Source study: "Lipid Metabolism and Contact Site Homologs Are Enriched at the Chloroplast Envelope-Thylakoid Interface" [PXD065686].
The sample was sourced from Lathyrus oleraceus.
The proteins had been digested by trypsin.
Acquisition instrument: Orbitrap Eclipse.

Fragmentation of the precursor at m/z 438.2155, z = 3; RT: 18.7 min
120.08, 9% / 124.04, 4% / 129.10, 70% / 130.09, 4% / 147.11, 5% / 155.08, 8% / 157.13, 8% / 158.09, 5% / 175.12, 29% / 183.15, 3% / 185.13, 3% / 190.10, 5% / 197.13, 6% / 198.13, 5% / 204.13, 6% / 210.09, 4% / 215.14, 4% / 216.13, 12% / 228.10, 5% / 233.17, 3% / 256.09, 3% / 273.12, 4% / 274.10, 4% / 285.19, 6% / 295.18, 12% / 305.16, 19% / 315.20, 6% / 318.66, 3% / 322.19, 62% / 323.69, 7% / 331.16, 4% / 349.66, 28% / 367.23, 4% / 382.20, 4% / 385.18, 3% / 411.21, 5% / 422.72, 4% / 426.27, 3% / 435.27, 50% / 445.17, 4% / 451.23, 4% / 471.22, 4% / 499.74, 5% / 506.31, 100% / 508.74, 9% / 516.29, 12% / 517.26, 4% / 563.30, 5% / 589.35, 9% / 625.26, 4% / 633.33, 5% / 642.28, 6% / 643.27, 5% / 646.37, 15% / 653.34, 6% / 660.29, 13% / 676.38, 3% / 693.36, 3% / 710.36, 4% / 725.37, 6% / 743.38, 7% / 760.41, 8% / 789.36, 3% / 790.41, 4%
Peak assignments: 175.12: y1 | 322.19: y2 | 435.27: y3 | 506.31: y4 | 653.34: y5 | 710.36: y6 | 216.13: b2 | 331.16: b3 | 660.29: b7 | 158.09: y1-NH3 | 305.16: y2-NH3 | 589.35: y5-CH4SO | 318.66: y5-NH3²⁺ | 646.37: y6-CH4SO | 760.41: y7-CH4SO | 198.13: b2-H2O | 471.22: b5-H2O | 642.28: b7-H2O | 643.27: b7-NH3 | 157.13: internal AI-CO | 185.13: internal AI | 256.09: internal DGT-H2O | 273.12: internal GTN | 274.10: internal DGT | 120.08: imm F
Top candidate: SKDGTNGM[Oxidation]AIFR
Confidence in the match: 0.98
Calculated mass: 1311.6241 Da; Precursor mass error: +0.4 ppm; Cleavages seen: 8 of 11; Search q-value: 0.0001; Neutral mass: 1311.625 Da